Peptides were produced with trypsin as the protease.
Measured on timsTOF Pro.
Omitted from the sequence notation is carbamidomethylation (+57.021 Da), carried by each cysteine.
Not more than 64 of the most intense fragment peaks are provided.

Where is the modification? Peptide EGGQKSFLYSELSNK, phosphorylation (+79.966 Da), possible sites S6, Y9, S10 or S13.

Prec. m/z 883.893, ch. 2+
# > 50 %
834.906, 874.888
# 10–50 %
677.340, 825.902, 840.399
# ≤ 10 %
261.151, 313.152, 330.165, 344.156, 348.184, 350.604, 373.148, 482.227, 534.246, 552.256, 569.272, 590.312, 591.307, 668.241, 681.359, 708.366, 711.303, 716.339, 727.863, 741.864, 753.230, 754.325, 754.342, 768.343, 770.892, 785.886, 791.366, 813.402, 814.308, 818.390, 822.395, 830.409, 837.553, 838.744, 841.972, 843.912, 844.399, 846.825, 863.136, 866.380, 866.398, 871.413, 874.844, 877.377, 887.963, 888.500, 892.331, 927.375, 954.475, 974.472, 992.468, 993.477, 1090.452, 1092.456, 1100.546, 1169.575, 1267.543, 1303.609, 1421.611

Ion evidence (b(7) at 814.308, y(7) at 840.399 and b(8) at 927.375) fits S6, not Y9. S6, not S10, is consistent with y(6) at 677.340, y(7) at 840.399 and b(8) at 927.375. Supporting ion data: y(3) at 348.184, y(6) at 677.340 and y(7) at 840.399. Fit: S6, not S13. The site is S6, and the peptide is written EGGQKS(+79.97)FLYSELSNK.

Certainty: very high, 99%
Peak assignments:
- 261.15: y(2)
- 348.18: y(3)
- 590.31: y(5)
- 677.34: y(6)
- 840.40: y(7)
- 1100.55: y(9)
- 1267.54: y(10)
- 814.31: b(7)
- 927.38: b(8)
- 1090.45: b(9)
- 822.40: y(7)-H2O
- 1169.58: y(10)-H3PO4
- 741.86: y(13)-H3PO4²⁺
- 482.23: b(5)-H2O
- 716.34: b(7)-H3PO4
- 992.47: b(9)-H3PO4
- 834.91: parent-H3PO4²⁺
- 874.89: parent-H2O²⁺
- 330.17: internal-SEL
- 993.48: b(9)-H3PO4 iso1